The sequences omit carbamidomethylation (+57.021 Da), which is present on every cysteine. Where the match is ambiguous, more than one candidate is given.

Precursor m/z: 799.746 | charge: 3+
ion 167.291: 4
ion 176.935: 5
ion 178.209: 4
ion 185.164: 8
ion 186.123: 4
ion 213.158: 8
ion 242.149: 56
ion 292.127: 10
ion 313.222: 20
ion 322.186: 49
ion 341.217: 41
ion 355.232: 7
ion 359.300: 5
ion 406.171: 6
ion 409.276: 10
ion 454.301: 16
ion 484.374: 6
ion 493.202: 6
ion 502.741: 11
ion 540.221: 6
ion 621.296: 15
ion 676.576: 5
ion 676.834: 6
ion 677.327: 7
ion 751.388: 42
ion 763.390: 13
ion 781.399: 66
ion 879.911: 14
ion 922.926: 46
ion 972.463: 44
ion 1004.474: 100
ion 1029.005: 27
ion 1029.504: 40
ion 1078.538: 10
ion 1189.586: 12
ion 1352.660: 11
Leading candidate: AGLVIVSNYQYGKPGGTAPSDFR, 90%
PTMs: none
Chemical formula: C108H165N29O33
Theoretical neutral mass: 2396.2125 Da
From protein: Twin-arginine translocation pathway signal (MSMEI_6634, I7FP48)
Residues the ladder does not order: A1-L3, S7-Q10, G12-K13, P14-A18, P19-D21, F22-R23
Matched peaks: 185.164: internal-LV-CO; 186.123: internal-GK; 213.158: internal-LV; 242.149: b3; 292.127: internal-YQ; 313.222: a4; 322.186: y2; 341.217: b4; 406.171: internal-NYQ; 454.301: b5; 493.202: internal-SNYQ; 502.741: y10 2+; 621.296: y5; 676.834: y13 2+; 922.926: y17 2+; 972.463: y18 2+; 1004.474: y10; 1029.005: y19 2+; 1029.504: b21-H2O 2+; 1078.538: y20 2+; 1189.586: y12; 1352.660: y13

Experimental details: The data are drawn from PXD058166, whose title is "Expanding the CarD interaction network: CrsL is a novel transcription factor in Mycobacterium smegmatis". Sample: Mycolicibacterium smegmatis. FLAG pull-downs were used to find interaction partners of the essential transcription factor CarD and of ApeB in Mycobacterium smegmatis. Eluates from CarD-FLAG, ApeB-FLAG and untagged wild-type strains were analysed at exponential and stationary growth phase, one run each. Conditions of this sample: material: cells; genotype: CarD-FLAG; treatment: anhydrotetracycline induction; dose: 1 ng/mL anhydrotetracycline; time: stationary phase (24 h); medium: Middlebrook 7H9 with 0.2% glycerol and 0.05% Tween 80; extract: anti-FLAG immunoprecipitation eluate. The enzyme used for digestion was trypsin. Fragment spectra were generated by HCD and measured on Orbitrap Fusion Lumos.